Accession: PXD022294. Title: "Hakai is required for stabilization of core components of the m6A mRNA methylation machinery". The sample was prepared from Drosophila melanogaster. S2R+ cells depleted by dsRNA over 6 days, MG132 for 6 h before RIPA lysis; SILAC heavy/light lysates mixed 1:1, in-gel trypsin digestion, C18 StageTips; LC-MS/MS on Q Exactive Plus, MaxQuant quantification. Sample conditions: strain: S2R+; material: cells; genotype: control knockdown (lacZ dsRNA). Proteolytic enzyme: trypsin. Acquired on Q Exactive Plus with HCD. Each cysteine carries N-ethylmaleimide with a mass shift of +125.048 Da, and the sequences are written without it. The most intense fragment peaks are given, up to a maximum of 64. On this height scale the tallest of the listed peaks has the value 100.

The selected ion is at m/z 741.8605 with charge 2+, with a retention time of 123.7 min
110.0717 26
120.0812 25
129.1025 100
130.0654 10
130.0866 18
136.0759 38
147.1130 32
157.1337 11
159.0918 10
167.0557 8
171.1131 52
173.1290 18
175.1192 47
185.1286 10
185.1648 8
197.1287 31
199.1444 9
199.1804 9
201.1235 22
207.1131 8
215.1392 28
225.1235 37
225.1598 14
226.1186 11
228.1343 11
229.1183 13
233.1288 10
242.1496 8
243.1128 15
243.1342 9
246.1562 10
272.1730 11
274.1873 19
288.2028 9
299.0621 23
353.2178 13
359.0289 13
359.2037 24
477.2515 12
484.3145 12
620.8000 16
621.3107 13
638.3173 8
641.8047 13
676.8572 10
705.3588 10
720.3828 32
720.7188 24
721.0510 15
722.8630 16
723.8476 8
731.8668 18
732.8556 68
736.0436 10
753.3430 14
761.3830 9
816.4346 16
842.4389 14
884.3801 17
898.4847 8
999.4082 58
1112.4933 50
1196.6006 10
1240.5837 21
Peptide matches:
* [Acetyl]-SLKIDMDGYEAAK - probable, 85%
* another sequence or form - outside chance, 15%
Explained intensity: 44%; Measured neutral mass: 1481.706 Da
Annotated peaks: y1-H2O (129.1025), y1-NH3 (130.0866), Y immonium (136.0759), y1 (147.1130), y2-NH3 (201.1235), a2 (215.1392), b2-H2O (225.1235), b2 (243.1342), b3-H2O (353.2178), b4 (484.3145), y11++ (620.8000), y6 (638.3173), prec-H2O++ (732.8556), y7 (753.3430), y8 (884.3801), y9 (999.4082), y10 (1112.4933), y11 (1240.5837)